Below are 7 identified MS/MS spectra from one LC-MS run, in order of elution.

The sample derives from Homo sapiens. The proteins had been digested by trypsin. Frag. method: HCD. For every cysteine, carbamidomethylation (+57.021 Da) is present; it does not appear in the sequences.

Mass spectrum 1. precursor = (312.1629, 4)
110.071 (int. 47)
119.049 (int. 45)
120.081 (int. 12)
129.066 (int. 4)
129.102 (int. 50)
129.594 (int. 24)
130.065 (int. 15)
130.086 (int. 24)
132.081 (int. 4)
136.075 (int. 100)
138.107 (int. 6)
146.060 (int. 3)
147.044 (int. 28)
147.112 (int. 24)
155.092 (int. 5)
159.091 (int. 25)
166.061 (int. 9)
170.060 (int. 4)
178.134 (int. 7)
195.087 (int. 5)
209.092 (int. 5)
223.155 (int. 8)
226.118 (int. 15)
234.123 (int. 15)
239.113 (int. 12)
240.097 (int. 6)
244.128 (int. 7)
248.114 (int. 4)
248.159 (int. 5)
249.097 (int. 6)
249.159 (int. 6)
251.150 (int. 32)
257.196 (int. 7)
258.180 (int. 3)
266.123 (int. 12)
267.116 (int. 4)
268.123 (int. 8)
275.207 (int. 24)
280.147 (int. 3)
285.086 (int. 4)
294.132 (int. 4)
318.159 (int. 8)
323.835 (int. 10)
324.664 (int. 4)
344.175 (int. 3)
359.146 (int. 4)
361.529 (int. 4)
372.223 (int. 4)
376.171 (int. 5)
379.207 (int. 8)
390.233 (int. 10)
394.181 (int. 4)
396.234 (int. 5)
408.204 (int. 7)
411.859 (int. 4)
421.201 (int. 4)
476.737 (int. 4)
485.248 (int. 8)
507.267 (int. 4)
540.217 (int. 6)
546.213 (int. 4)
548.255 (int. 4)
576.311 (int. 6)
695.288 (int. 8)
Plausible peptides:
* YLHQQWDKK: near certain
Fragment annotation:
  136.08 Y immonium
  129.10 y1-H2O
  110.07 H immonium
  251.15 int(LH)
  159.09 W immonium
  147.11 y1
  275.21 y2
  129.59 y2-NH3²⁺
  130.09 y1-NH3
  266.12 int(HQ)
  390.23 y3
  323.84 y7³⁺
  379.21 int(LHQ)
  223.16 int(LH-CO)
  485.25 y7²⁺
  257.20 y2-H2O
  244.13 int(DK)
  408.20 y6-NH3²⁺
  138.11 y2²⁺
  249.16 a2
  576.31 y4
  476.74 y7-NH3²⁺
  507.27 int(LHQQ)
  372.22 y3-H2O
  361.53 y8³⁺
  394.18 int(HQQ)
  344.18 y5-NH3²⁺
  258.18 y2-NH3
  280.15 y4-NH3²⁺

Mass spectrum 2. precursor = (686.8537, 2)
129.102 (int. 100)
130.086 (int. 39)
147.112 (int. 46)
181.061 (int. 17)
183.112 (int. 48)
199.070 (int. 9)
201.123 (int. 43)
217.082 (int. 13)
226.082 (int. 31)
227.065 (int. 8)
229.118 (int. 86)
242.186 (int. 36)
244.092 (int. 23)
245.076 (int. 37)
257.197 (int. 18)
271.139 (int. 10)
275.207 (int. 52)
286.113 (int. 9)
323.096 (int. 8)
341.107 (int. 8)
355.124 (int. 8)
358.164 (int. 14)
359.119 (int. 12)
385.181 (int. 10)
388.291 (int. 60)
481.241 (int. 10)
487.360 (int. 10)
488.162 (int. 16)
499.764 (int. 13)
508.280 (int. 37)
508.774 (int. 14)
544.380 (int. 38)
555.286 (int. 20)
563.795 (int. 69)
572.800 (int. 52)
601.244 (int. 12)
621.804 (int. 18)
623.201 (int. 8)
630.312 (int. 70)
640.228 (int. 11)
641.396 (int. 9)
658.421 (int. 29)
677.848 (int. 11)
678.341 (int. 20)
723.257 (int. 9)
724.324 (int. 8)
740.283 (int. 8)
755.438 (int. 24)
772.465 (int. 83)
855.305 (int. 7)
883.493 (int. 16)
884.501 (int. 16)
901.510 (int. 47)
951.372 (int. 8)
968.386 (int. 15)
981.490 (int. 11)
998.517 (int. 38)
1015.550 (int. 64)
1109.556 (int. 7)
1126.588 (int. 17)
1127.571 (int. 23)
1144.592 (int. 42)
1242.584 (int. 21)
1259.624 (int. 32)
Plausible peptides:
* IDENENNGVLKK: near certain
Fragment annotation:
  129.10 y1-H2O
  229.12 b2
  772.47 y7
  630.31 y11²⁺
  563.80 y10-H2O²⁺
  1015.55 y9
  388.29 y3
  275.21 y2
  572.80 y10²⁺
  901.51 y8
  147.11 y1
  201.12 a2
  1144.59 y10
  130.09 y1-NH3
  544.38 y5
  998.52 y9-NH3
  508.28 y9²⁺
  245.08 int(DE)
  242.19 int(LK)
  1259.62 y11
  226.08 int(EN-H2O)
  658.42 y6
  755.44 y7-NH3
  1127.57 y10-NH3
  244.09 int(EN)
  1242.58 y11-NH3
  678.34 parent-NH3²⁺
  257.20 y2-H2O
  621.80 y11-NH3²⁺
  1126.59 y10-H2O
  884.50 y8-H2O isotope
  488.16 int(DENE)
  883.49 y8-H2O
  968.39 b9-NH3
  358.16 b3
  217.08 int(DE-CO)
  499.76 y9-NH3²⁺
  359.12 int(DEN)
  601.24 b5
  677.85 parent-H2O²⁺
  385.18 int(NNGV)
  271.14 int(NGV)
  487.36 y4
  641.40 y6-NH3
  286.11 int(NNG)
  227.07 int(DE-H2O)
  341.11 int(DEN-H2O)

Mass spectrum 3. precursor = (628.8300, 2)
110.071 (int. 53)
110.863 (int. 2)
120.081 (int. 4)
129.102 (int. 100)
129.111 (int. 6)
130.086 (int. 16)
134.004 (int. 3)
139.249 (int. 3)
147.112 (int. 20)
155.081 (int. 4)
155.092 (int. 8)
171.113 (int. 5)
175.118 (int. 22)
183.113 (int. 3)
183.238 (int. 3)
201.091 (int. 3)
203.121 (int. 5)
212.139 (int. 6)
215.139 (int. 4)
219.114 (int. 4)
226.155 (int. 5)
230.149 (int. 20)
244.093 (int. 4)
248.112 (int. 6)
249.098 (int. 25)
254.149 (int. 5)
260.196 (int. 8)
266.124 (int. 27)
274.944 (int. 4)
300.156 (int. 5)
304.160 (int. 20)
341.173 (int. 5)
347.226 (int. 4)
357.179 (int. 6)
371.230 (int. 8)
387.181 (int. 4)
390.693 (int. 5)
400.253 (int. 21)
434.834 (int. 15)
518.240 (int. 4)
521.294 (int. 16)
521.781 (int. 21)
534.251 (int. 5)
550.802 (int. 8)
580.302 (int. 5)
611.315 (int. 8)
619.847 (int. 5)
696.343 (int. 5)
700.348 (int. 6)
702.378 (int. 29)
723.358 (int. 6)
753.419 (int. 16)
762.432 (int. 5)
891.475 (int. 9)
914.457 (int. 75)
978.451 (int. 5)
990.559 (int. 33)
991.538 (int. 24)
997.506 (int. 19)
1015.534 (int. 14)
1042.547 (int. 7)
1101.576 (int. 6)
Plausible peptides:
* HQVEQLSSSLK picked at isotope +1: very likely
Fragment annotation:
  129.10 y1-H2O
  110.07 H immonium
  266.12 b2
  249.10 b2-NH3
  147.11 y1
  521.29 y5
  130.09 y1-NH3
  891.48 y8
  260.20 y2
  550.80 y10-H2O²⁺
  1101.58 y10-NH3
  248.11 b2-H2O
  978.45 b9-H2O
  762.43 y7
  347.23 y3

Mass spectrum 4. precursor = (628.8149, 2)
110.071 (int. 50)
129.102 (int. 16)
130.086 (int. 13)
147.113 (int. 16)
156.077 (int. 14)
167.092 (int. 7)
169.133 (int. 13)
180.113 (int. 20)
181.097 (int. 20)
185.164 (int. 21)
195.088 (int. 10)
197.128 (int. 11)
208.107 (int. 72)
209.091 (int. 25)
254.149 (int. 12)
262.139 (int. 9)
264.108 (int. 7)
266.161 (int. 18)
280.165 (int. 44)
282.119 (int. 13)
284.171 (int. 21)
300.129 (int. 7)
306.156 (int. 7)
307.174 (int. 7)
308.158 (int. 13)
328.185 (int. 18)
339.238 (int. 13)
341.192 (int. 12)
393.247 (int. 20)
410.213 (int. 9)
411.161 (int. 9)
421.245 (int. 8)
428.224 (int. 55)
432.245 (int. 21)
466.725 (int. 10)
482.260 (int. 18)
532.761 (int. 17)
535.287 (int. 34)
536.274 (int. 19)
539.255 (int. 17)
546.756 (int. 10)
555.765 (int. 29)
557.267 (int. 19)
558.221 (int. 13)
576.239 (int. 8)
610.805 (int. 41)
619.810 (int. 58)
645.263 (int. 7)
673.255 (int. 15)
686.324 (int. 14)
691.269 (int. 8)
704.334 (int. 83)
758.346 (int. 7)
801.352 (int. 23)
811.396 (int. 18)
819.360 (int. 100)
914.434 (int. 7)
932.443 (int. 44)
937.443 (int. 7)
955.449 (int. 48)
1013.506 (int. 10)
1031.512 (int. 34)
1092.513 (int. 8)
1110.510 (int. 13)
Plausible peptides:
* QPVLDFESGHK: near certain
Fragment annotation:
  819.36 y7
  704.33 y6
  208.11 b2-H2O
  619.81 parent-H2O²⁺
  428.22 y4
  110.07 H immonium
  955.45 b9-H2O
  932.44 y8
  1031.51 y9
  535.29 b5-H2O
  555.77 b10²⁺
  209.09 b2-NH3
  801.35 y7-H2O
  284.17 y2
  557.27 y5
  536.27 b5-NH3
  328.19 int(VLD)
  266.16 y2-H2O
  811.40 b7-H2O
  539.26 y5-H2O
  147.11 y1
  129.10 y1-H2O
  686.32 y6-H2O
  130.09 y1-NH3
  282.12 int(SGH)
  169.13 int(PV-CO)
  1110.51 b10
  308.16 b3-NH3
  341.19 y3
  197.13 int(PV)
  466.73 y8²⁺
  195.09 int(GH)
  546.76 b10-H2O²⁺
  1013.51 y9-H2O
  410.21 y4-H2O
  411.16 int(ESGH)
  1092.51 b10-H2O
  421.25 b4-NH3
  307.17 b3-H2O
  914.43 y8-H2O
  264.11 int(SGH-H2O)
  167.09 int(GH-CO)

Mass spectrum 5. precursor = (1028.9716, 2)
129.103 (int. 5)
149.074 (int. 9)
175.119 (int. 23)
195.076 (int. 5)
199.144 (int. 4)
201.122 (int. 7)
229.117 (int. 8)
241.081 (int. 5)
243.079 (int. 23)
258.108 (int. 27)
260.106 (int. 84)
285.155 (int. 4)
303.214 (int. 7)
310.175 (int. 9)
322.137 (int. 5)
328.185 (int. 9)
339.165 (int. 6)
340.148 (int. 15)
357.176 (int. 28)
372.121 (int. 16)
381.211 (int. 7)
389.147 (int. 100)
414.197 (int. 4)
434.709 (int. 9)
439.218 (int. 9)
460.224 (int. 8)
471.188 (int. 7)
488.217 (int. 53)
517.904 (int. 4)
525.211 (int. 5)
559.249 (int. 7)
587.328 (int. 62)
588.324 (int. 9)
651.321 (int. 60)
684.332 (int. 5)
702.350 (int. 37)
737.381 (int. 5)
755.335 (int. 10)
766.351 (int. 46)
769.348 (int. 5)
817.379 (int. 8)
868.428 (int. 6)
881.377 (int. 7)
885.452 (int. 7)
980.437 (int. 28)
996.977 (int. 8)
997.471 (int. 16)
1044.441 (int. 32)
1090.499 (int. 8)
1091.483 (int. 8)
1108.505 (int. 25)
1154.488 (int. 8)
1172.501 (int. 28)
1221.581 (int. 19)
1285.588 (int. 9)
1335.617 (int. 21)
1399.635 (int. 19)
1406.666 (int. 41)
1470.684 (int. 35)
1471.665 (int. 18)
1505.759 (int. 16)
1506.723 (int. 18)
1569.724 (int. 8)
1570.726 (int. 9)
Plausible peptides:
* MQEVVANLQYDDGSGM(ox)KR: near certain
Fragment annotation:
  389.15 b3
  260.11 b2
  587.33 y6-CH4SO
  651.32 y6
  488.22 b4
  766.35 y7
  1406.67 y13-CH4SO
  702.35 y7-CH4SO
  1044.44 y9
  357.18 int(QEV)
  1172.50 y10
  980.44 y9-CH4SO
  258.11 int(QE)
  1108.51 y10-CH4SO
  175.12 y1
  243.08 b2-NH3
  1221.58 y11-CH4SO
  1399.64 y12
  372.12 b3-NH3
  997.47 parent-CH4SO²⁺ isotope
  755.34 b7-NH3
  1570.73 y14 isotope
  328.19 int(EVV)
  1285.59 y11
  310.18 int(EVV-H2O)
  460.22 a4
  229.12 int(EV)
  996.98 parent-CH4SO²⁺
  1569.72 y14
  817.38 y8-CH4SO
  1154.49 y10-H2O
  881.38 y8
  201.12 int(EV-CO)
  471.19 b4-NH3
  885.45 b8
  303.21 y2
  339.17 int(QEV-H2O)
  868.43 b8-NH3
  285.16 int(VAN)
  199.14 int(VV)

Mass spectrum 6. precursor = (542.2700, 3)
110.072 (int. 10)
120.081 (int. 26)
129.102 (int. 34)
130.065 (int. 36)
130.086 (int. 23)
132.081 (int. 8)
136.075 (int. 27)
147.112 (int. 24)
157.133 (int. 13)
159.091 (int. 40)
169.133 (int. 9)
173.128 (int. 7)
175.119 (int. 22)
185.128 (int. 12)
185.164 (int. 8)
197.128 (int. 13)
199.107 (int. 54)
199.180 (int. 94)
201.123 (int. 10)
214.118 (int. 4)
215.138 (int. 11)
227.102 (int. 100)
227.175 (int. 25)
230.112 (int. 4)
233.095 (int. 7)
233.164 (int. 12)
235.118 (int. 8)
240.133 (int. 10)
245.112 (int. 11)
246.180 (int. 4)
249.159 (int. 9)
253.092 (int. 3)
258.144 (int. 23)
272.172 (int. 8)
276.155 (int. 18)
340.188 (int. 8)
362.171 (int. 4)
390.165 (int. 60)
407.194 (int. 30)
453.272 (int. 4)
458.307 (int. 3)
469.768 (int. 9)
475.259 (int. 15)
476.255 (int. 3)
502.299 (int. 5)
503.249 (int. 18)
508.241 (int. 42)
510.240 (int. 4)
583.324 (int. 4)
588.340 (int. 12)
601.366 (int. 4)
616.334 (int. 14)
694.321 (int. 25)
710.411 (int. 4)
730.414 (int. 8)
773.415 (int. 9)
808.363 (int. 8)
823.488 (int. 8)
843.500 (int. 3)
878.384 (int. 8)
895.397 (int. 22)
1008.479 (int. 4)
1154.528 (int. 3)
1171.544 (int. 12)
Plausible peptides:
* ILPEYLSNWTMEK picked at isotope +1: very likely
Fragment annotation:
  227.10 int(PE)
  199.18 a2
  390.17 y3-NH3
  199.11 int(PE-CO)
  508.24 y4
  159.09 W immonium
  129.10 y1-H2O
  407.19 y3
  136.08 Y immonium
  227.18 b2
  694.32 y5
  147.11 y1
  258.14 y2-H2O
  130.09 y1-NH3
  895.40 y7
  503.25 int(LPEY)
  276.16 y2
  616.33 b5
  588.34 a5
  1171.54 y9
  201.12 int(LS)
  808.36 y6
  340.19 int(LPE)
  173.13 int(LS-CO)
  233.10 int(TM)
  1008.48 y8
  453.27 b4

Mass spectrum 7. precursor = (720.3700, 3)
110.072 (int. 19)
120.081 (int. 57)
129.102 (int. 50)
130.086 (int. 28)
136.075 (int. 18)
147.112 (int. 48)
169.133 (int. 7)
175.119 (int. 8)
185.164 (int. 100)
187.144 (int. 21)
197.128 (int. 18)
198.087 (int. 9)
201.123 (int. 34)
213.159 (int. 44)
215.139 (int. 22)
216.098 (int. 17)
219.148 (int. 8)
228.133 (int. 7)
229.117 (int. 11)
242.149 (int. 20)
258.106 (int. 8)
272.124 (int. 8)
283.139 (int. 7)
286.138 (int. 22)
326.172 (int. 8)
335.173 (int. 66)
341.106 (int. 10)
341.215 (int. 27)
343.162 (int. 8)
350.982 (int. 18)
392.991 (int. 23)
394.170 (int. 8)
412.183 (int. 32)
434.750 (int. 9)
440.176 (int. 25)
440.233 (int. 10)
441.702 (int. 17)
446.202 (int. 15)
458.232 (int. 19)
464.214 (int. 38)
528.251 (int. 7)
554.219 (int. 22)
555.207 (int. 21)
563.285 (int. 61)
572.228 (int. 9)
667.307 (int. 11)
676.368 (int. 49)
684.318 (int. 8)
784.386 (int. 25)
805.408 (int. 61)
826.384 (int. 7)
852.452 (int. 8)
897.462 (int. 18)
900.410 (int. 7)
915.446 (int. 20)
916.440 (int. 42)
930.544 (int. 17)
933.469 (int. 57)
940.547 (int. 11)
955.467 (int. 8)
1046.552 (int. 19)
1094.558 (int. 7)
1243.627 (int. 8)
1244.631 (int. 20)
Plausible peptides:
* VIQGDGVDINTLQEIVEGMK picked at isotope +1: very likely
Fragment annotation:
  185.16 a2
  335.17 y3
  805.41 y7
  563.29 y5
  933.47 y8
  129.10 y1-H2O
  676.37 y6
  147.11 y1
  213.16 b2
  916.44 y8-NH3
  464.21 y4
  201.12 int(DI-CO)
  130.09 y1-NH3
  341.22 b3
  784.39 b8
  215.14 int(TL)
  286.14 int(VEG)
  187.14 int(TL-CO)
  1244.63 y11-H2O isotope
  242.15 int(IQ)
  1046.55 y9
  458.23 y8-H2O²⁺
  897.46 b9
  197.13 int(TL-H2O)
  216.10 int(NT)
  446.20 y4-H2O
  229.12 int(DI)
  198.09 int(NT-H2O)
  1243.63 y11-H2O
  258.11 int(QE)
  343.16 int(DIN)
  272.12 int(DGV)
  228.13 int(IN)